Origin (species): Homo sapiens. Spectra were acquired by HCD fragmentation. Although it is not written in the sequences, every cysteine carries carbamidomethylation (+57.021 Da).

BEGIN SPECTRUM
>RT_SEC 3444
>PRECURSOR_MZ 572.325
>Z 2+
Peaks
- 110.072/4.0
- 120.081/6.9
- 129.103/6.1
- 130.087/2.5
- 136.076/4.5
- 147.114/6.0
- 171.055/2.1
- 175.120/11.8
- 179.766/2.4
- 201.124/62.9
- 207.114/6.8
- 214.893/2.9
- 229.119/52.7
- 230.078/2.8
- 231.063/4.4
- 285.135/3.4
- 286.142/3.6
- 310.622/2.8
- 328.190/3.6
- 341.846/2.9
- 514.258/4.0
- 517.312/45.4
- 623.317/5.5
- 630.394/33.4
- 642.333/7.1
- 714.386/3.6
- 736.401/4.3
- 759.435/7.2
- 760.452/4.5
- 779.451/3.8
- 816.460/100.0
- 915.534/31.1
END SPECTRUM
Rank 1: DLVGELGTALR
Confidence: 0.60
Close rivals: DIVGELVRN[Deamidated]K, 0.30
Explained peaks, taking the likeliest candidate: 816.460 (y8) | 201.124 (a2) | 229.119 (b2) | 517.312 (y5) | 630.394 (y6) | 915.534 (y9) | 175.120 (y1) | 759.435 (y7) | 514.258 (b5) | 286.142 (int(VGE)) | 328.190 (b3)